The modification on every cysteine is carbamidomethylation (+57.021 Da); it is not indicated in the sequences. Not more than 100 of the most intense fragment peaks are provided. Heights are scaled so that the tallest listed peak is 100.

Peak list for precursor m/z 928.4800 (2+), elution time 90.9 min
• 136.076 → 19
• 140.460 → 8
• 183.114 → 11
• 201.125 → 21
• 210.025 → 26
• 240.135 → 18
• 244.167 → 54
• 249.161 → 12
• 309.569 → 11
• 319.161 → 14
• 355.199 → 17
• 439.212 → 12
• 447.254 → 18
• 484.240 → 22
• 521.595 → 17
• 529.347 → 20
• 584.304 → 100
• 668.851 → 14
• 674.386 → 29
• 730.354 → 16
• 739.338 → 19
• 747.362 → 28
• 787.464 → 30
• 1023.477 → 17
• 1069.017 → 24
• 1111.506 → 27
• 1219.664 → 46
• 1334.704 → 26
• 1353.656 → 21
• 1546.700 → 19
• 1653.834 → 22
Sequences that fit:
#1 GTVTYDGDFLIVQKDGK, 0.90
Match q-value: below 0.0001
Matched peaks:
  136.076 immonium Y
  240.135 b3-H2O
  319.161 y3
  447.254 y4
  674.386 y6
  787.464 y7
  1219.664 y11
  1334.704 y12

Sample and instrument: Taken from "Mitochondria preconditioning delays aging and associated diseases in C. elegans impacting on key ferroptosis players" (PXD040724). Sample from Caenorhabditis elegans. Sample details: material: whole worms; extract: tryptic digest of worm lysate. Digest: trypsin. Instrument | Q Exactive.